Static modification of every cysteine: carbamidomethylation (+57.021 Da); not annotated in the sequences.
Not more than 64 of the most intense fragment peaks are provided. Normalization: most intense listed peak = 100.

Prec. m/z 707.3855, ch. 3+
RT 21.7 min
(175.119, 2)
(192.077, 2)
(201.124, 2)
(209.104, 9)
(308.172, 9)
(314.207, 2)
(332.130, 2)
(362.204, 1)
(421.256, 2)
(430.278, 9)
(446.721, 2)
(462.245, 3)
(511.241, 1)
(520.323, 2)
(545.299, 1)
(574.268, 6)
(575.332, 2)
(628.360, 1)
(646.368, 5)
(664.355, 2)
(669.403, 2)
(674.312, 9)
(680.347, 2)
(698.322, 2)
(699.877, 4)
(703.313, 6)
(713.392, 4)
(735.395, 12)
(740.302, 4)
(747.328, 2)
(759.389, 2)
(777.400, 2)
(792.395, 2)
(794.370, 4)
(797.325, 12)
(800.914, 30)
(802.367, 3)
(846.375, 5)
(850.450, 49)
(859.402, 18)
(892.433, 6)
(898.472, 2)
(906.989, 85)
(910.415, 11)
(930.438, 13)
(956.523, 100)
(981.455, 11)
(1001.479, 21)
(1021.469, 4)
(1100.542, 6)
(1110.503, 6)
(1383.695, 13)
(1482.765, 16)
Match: AHVIVMAATNRPNSIDAALR
Confidence in the match: 99%
Other contenders: none
Chemical formula: C90H154N30O27S; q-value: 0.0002; Precursor neutral mass: 2119.135 Da; Order not fixed by the main ion series: A1-H2, T9-R11, P12-I15, A17-L19
Fragment assignments:
(175.119, 2) y1
(192.077, 2) n/a
(201.124, 2) SI internal
(209.104, 9) b2
(308.172, 9) b3
(314.207, 2) n/a
(332.130, 2) n/a
(362.204, 1) n/a
(421.256, 2) b4
(430.278, 9) y4
(446.721, 2) n/a
(462.245, 3) n/a
(511.241, 1) n/a
(520.323, 2) b5
(545.299, 1) y5
(574.268, 6) n/a
(575.332, 2) n/a
(628.360, 1) n/a
(646.368, 5) n/a
(664.355, 2) y12(2+)
(669.403, 2) n/a
(674.312, 9) n/a
(680.347, 2) n/a
(698.322, 2) n/a
(699.877, 4) y13(2+)
(703.313, 6) n/a
(713.392, 4) n/a
(735.395, 12) y14(2+)
(740.302, 4) n/a
(747.328, 2) n/a
(759.389, 2) n/a
(777.400, 2) n/a
(792.395, 2) y15-NH3(2+)
(794.370, 4) n/a
(797.325, 12) n/a
(800.914, 30) y15(2+)
(802.367, 3) n/a
(846.375, 5) n/a
(850.450, 49) y16(2+)
(859.402, 18) n/a
(892.433, 6) n/a
(898.472, 2) y17-NH3(2+)
(906.989, 85) y17(2+)
(910.415, 11) n/a
(930.438, 13) n/a
(956.523, 100) y9
(981.455, 11) n/a
(1001.479, 21) n/a
(1021.469, 4) n/a
(1100.542, 6) n/a
(1110.503, 6) n/a
(1383.695, 13) n/a
(1482.765, 16) n/a

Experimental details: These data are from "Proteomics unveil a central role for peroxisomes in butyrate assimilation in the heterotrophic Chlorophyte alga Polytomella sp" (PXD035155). Source species: Polytomella sp. SAG 198.80. The study asks which metabolic pathways let the non-photosynthetic green alga Polytomella sp. assimilate butyrate, a volatile fatty acid found in dark fermentation effluents. Cells were grown on acetate or butyrate at 1 gC/L, sampled in exponential phase and compared by label-free quantitative proteomics, with three biological replicates per carbon source. Experimental condition: strain: SAG 198.80; material: cells; medium: HAP medium with acetate (1 gC/L); time: exponential growth phase. Cleavage enzyme: trypsin. The mass spectrometer was Q Exactive HF.